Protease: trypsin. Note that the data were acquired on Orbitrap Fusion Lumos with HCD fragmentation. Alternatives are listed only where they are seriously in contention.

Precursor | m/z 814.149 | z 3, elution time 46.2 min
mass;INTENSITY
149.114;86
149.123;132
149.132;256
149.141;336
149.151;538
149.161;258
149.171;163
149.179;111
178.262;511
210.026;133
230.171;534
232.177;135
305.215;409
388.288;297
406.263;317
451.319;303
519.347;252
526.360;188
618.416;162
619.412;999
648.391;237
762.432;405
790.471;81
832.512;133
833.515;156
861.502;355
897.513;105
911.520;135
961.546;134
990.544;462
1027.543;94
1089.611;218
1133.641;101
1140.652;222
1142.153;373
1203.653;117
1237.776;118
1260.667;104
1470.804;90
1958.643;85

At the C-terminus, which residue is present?
K (lysine).

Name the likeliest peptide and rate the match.
(+304.21)-TLENVEVNGEK(+304.21)PAK(+304.21)
Certainty: 99%
Could also be: none found

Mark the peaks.
mz,ion
451.319,y1
619.412,y3
526.360,y4^2
1237.776,y6
790.471,y9^2
961.546,y12^2
406.263,b1
519.347,b2
648.391,b3
762.432,b4
861.502,b5
990.544,b6
1089.611,b7
1203.653,b8
1260.667,b9
911.520,b11^2
305.215,intact tag

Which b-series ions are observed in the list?
b1, b2, b3, b4, b5, b6, b7, b8, b9 and b11.